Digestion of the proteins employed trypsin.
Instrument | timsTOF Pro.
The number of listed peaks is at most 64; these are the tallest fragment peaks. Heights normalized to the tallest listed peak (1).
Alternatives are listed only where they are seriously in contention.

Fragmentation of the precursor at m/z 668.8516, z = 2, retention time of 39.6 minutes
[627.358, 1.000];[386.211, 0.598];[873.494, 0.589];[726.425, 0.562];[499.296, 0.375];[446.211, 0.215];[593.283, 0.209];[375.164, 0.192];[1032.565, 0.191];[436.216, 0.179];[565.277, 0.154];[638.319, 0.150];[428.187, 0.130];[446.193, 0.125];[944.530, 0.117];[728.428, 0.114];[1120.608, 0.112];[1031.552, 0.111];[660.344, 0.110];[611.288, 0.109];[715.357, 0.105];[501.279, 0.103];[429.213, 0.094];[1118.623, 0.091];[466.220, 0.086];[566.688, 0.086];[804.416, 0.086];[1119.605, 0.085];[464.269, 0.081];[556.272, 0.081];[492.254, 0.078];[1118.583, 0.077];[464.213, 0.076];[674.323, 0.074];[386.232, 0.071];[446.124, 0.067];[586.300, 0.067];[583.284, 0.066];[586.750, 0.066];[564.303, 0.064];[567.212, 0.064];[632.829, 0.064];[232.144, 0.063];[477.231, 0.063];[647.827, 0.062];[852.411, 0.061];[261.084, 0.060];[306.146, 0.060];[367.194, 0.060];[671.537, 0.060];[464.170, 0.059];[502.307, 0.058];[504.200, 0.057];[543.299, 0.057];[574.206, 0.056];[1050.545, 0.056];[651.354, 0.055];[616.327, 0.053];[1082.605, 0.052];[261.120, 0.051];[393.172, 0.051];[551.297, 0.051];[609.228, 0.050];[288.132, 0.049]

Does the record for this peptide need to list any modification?
The answer is no.

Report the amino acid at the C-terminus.
R, that is, arginine.

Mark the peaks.
232.144 y2 +GR | 386.211 y4 +PG | 499.296 y5 +L | 627.358 y6 +Q | 726.425 y7 +V | 873.494 y8 +F | 944.530 y9 +A | 1031.552 y10 +S | 1118.583 y11 +S | 306.146 b3 +AFS | 393.172 b4 +S | 464.213 b5 +A | 611.288 b6 +F | 551.297 y11-NH3++ | 288.132 b3-H2O | 375.164 b4-H2O | 446.211 b5-H2O | 593.283 b6-H2O | 436.216 a5 | 583.284 a6 | 660.344 prec-NH3++

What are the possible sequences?
AFSSAFVQLPGGR (confidence 99%)

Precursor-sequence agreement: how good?
The expected m/z is 668.8540, making the error -3.7 ppm.